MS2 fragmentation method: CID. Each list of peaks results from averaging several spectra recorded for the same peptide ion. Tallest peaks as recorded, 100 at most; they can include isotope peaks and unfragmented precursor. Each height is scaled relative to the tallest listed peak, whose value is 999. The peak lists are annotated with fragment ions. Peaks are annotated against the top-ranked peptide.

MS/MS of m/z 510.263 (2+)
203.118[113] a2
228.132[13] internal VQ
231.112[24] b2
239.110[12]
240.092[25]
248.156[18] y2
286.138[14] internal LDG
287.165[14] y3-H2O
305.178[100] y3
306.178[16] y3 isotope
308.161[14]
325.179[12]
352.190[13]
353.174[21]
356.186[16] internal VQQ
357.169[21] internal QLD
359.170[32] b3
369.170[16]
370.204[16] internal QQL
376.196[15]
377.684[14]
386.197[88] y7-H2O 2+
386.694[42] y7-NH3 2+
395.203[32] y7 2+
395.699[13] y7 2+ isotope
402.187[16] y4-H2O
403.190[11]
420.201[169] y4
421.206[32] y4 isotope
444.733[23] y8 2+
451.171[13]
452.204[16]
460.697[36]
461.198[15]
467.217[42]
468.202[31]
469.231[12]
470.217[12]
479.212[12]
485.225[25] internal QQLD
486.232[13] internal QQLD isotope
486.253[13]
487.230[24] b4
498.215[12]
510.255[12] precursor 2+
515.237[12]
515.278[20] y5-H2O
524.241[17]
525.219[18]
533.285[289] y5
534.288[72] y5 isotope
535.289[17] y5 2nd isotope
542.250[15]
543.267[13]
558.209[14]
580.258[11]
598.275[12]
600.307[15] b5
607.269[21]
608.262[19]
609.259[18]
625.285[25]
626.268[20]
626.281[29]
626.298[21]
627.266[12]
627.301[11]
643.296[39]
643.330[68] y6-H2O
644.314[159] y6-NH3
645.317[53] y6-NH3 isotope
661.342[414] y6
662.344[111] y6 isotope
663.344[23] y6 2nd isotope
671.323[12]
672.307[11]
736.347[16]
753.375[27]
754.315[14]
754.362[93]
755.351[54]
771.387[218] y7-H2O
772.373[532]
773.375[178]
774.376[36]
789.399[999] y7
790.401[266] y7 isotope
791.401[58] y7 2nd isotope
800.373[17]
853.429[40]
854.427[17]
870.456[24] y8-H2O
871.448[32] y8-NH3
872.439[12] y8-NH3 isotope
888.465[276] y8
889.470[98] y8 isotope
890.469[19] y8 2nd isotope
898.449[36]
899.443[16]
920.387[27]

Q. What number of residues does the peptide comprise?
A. The peptide is 9 residues long.

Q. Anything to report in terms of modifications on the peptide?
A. No, none to report.

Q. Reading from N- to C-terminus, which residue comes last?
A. It is lysine (K).

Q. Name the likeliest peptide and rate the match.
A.
1. MVQQLDGTK	99%

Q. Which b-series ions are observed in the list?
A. b2, b3, b4 and b5.

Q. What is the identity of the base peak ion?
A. It is y7 at m/z 789.399: the last 7 residues (QQLDGTK), charge 1+.

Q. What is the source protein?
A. Enolase 2 (ENO2, P42895), residues 94 to 102.